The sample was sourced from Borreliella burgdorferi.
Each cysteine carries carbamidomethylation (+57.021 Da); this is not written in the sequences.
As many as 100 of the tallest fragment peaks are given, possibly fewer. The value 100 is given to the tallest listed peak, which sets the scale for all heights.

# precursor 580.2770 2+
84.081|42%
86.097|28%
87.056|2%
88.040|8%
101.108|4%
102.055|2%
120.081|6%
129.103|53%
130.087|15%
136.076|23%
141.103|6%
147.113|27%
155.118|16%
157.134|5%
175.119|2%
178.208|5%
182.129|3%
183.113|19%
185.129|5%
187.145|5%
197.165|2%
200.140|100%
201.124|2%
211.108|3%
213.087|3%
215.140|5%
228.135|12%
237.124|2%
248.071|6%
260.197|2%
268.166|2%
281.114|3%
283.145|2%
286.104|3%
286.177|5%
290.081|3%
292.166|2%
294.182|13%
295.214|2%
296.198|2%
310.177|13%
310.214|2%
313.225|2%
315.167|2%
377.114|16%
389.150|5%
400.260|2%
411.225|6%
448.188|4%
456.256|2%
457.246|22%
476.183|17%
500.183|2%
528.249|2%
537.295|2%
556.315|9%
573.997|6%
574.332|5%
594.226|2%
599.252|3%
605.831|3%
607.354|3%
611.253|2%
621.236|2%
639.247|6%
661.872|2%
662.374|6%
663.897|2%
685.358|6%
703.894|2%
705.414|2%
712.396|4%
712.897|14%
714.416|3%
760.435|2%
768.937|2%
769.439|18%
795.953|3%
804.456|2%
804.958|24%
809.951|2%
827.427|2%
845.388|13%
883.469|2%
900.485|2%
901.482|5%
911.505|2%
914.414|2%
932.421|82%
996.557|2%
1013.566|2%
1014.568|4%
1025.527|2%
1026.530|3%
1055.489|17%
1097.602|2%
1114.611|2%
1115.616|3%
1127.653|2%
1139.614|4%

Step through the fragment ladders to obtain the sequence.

Precursor m/z 580.2770, charge 2+, neutral mass 1158.539 Da.

The y-ion series, read from the C-terminus, with a start of 19.018 (water plus a proton):
y1 147.113: +128.095 = K
y2 294.182: +147.069 = F
y3 457.246: +163.064 = Y
y4 556.315: +99.069 = V
y5 685.358: +129.043 = E
y6 845.388: +160.030 = C(+57.02)
y7 932.421: +87.033 = S
Last y -> MH+ (whole peptide): 227.13 = perhaps A + R, or L/I + N, or Q + V (order unknown)

Reading the b ions from the N-terminus, with a proton (1.007) as the start:
b2 228.135: +227.128 = perhaps A + R, or L/I + N, or Q + V (order unknown)
b3 315.167: +87.032 = S

These steps get as far as (227.128 Da)SCEVYFK, leaving the gaps open.

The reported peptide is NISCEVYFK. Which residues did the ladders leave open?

The gap of 227.128 is NI, calculated 227.127.
Peptide mass: 1158.538 Da (calculated).

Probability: 0.99
Assigned peaks: imm K-NH3 (84.081) | imm L/I (86.097) | a1 (87.056) | imm K (101.108) | imm E (102.055) | imm F (120.081) | y1-H2O (129.103) | y1-NH3 (130.087) | imm Y (136.076) | y1 (147.113) | IS-H2O internal (183.113) | a2 (200.140) | IS internal (201.124) | b2-NH3 (211.108) | b2 (228.135) | SC internal (248.071) | CE internal (290.081) | y2 (294.182) | b3 (315.167) | SCE internal (377.114) | CEV internal (389.150) | y3 (457.246) | SCEV internal (476.183) | y4 (556.315) | y5 (685.358) | y6 (845.388) | y7-H2O (914.414) | y7 (932.421)